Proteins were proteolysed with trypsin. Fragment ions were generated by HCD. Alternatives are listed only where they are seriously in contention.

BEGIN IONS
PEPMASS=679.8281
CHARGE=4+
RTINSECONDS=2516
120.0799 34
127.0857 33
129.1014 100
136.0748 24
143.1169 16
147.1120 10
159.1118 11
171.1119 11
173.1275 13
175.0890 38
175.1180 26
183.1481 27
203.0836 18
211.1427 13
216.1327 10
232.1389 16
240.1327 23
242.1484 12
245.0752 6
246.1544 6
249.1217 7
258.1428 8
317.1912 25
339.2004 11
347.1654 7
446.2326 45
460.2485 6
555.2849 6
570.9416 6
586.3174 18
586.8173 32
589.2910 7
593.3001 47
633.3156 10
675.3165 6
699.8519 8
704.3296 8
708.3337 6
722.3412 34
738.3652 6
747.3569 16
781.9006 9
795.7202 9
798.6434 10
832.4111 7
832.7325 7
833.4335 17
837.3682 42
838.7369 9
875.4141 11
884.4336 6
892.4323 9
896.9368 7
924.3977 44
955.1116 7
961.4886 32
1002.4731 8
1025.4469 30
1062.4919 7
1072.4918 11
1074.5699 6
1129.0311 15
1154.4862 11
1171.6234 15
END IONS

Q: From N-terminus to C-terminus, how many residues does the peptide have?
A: 23 residues in total.

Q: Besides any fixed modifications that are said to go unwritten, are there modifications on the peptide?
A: Nope.

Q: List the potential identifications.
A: AMEKLESVRDKFQETSDEFEAAR
Chance of being right: 0.99
Could also be: none

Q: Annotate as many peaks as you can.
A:
175.1180 y1
246.1544 y2
317.1912 y3
446.2326 y4
593.3001 y5
722.3412 y6
837.3682 y7
924.3977 y8
1025.4469 y9
1154.4862 y10
1072.4918 y18++
1129.0311 y19++
795.7202 y20+++
838.7369 y21+++
203.0836 b2
781.9006 b13++
896.9368 b15++
1062.4919 b18++
704.3296 y6-H2O
175.0890 a2
675.3165 precursor-H2O++++
240.1327 internal EK-H2O
245.0752 internal DE
258.1428 internal EK
120.0799 F immonium

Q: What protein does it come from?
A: Structural maintenance of chromosomes protein 1A (SMC1A, Q14683), residues 1027 to 1049.

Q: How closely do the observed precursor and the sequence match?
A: The error is +0.8 ppm, given a calculated m/z of 679.8275.